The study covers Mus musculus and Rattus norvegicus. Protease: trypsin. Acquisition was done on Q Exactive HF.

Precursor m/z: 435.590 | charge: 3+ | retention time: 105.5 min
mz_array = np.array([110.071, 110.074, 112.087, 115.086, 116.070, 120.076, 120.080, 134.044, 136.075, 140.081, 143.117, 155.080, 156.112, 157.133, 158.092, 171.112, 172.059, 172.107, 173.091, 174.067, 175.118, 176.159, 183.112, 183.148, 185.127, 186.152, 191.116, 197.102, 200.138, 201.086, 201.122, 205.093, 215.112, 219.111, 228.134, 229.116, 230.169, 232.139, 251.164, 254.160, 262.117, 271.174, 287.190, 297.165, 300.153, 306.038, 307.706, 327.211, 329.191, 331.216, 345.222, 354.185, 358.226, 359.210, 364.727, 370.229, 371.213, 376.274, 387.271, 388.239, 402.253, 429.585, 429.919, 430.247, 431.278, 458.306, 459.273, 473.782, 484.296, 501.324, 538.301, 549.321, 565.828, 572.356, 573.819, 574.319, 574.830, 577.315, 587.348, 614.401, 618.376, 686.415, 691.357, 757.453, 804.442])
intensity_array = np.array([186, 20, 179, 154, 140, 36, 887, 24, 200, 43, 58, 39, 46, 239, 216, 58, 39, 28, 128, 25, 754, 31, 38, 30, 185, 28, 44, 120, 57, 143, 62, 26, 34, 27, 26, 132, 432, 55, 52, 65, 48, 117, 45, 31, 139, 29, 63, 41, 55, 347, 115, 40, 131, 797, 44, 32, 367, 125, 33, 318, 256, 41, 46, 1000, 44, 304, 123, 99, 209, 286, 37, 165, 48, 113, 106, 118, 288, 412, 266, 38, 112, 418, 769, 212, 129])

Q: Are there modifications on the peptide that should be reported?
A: Yes, modified as follows: a TMT 6/10/11-plex tag on the N-terminus.

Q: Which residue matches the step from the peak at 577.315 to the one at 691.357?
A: The observed gap, 114.042, agrees with the residue mass of asparagine (N), 114.043.

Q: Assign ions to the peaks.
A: 175.118 = y1 +R; 331.216 = y2 +R; 388.239 = y3 +G; 501.324 = y4 +I; 251.164 = y4^2; 614.401 = y5 +I; 307.706 = y5^2; 364.727 = y6^2 +N; 473.782 = y8^2 +AF; 359.210 = b1 +(+229.16)-E; 430.247 = b2 +A; 577.315 = b3 +F; 691.357 = b4 +N; 804.442 = b5 +I; 565.828 = b8^2 +IGR; 158.092 = y1-NH3; 370.229 = y3-H2O; 371.213 = y3-NH3; 484.296 = y4-NH3; 402.253 = a2; 549.321 = a3; 429.585 = prec-H2O^3; 429.919 = prec-NH3^3; 143.117 = int. IG-CO; 171.112 = int. IG; 191.116 = int. AF-CO; 200.138 = int. NI-CO; 219.111 = int. AF; 228.134 = int. NI; 262.117 = int. FN; 327.211 = int. IGR; 112.087 = imm. R-NH3; 120.080 = imm. F; 230.169 = tag ion

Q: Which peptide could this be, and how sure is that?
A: (+229.16)-EAFNIIGRR (confidence 99%)

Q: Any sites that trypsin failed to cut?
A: Count: 1. Location: after R8.